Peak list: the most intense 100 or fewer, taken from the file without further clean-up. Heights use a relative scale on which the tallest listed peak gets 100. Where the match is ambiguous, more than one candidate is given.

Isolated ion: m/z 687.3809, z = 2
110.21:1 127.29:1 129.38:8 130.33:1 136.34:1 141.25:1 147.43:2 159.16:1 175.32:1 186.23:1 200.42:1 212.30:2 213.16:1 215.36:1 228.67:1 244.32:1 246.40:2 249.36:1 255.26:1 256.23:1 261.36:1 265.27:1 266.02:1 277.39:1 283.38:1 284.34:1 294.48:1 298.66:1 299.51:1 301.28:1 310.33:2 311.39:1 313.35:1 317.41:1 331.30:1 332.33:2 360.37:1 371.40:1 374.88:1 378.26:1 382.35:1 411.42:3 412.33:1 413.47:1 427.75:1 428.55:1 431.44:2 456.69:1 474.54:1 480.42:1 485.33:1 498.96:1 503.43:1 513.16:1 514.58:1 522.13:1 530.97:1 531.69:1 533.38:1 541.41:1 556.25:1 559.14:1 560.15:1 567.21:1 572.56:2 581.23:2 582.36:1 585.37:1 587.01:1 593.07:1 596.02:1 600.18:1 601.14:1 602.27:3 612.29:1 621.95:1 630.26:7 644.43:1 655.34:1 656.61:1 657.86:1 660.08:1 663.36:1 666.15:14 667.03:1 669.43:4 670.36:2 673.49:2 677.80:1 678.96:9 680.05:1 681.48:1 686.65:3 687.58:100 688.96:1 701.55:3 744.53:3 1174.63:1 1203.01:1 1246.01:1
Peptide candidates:
1. KAMEAVAAQGK[+43.0058]VK [high]
Error: -1.8 ppm
Backbone bonds with an ion: 8 of 12
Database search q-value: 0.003
Taxon: Mus musculus
Residues the ladder does not order: K1-A2, E4-V6, G10-K11
Fragment annotation:
y1-18	129.38
y1	147.43
b2	200.42
y2	246.40
b3-18	313.35
b3	331.30
y4	474.54
a5	503.43
y5-17	585.37
y5	602.27
b6-18	612.29
b6	630.26
y6	673.49
b7	701.55
y7	744.53
y11	1174.63

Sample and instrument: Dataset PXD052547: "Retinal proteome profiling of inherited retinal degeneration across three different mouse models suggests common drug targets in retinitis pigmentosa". Taxonomy: Mus musculus. The study profiles the retinal proteome of three inherited retinal degeneration mouse models (rd10, RhoP23H/WT and Rpe65 knockout) against age- and sex-matched wild-type mice to find shared disease pathways and drug targets in retinitis pigmentosa. Cohorts were raised at two institutions and measured in three facilities with data-dependent or data-independent acquisition. The runs here are P23H heterozygous retinas from one data-dependent acquisition cohort. The sample: material: retina; genotype: RhoP23H/WT heterozygous; health: retinitis pigmentosa model (autosomal dominant). Digested with trypsin. The spectra come from Orbitrap Fusion Lumos, and fragmentation was by HCD. The fragment scans are low resolution (about ±0.5 m/z).